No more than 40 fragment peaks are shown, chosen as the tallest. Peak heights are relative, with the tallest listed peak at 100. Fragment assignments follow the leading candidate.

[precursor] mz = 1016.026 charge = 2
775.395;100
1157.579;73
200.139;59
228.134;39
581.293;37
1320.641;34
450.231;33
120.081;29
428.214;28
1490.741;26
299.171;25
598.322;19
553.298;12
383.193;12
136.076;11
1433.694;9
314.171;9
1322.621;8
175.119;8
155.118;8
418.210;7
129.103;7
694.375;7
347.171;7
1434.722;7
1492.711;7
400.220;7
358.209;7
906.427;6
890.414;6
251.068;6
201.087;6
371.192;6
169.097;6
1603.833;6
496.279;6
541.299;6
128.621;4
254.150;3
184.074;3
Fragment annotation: immonium Y 136.076; internal PA 169.097; y1 175.119; a2 200.139; internal AE 201.087; b2 228.134; b3 299.171; internal IAE 314.171; internal AELG 371.192; internal PAVD 383.193; a4 400.220; b4 428.214; y4 450.231; b5 541.299; b6 598.322; y7 775.395; y8 890.414; y11 1157.579; y12 1320.641; y14 1490.741; y15 1603.833
Ranked matches:
- [Carbamidomethyl]-GIAELGIYPAVDPLDSTSR (fair)
Observed mass: 2030.037 Da

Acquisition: Organism of origin: Chlorella vulgaris. Sample conditions: material: whole cells; treatment: spark discharge; extract: pellet; time: directly processed. The enzyme used for digestion was trypsin. Fragmentation: HCD; instrument: Q Exactive.